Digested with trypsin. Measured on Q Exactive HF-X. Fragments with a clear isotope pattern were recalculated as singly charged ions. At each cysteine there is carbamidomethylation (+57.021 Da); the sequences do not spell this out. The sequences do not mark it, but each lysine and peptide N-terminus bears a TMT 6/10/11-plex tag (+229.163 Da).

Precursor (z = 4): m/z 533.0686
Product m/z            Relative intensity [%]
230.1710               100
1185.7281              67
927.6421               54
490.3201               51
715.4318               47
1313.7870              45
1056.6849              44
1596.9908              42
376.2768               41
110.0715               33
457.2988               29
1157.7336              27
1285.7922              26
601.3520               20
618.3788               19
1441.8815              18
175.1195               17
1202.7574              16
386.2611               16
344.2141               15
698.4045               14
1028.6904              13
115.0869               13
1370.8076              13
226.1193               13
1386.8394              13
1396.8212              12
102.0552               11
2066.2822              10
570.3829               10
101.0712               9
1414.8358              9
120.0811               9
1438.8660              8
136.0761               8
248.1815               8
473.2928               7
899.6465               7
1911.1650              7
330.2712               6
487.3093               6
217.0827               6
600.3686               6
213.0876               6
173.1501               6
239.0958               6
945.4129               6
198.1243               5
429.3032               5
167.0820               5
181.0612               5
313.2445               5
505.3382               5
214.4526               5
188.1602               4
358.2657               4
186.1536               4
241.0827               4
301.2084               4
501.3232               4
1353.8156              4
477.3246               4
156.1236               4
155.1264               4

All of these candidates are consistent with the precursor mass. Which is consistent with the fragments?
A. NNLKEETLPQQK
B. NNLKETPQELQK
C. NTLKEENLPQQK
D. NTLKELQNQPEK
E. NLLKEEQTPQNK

Answer E: NLLKEEQTPQNK. Number of matched b and y ions: 2 for A, 2 for B, 2 for C, 4 for D and 12 for E.

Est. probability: 0.99
Peak identities: 101.07 imm(Q); 102.06 imm(E); 198.12 internal-PQ-CO; 226.12 internal-PQ; 230.17 intact tag; 344.21 b1; 358.27 y1-H2O; 376.28 y1; 429.30 a2; 457.30 b2; 473.29 y2-NH3; 487.31 internal-KE; 490.32 y2; 570.38 b3; 600.37 y3-H2O; 601.35 y3-NH3; 618.38 y3; 698.40 y4-NH3; 715.43 y4; 899.65 a4; 927.64 b4; 1028.69 a5; 1056.68 b5; 1157.73 a6; 1185.73 b6; 1285.79 a7; 1313.79 b7; 1386.84 a8; 1396.82 b8-H2O; 1414.84 b8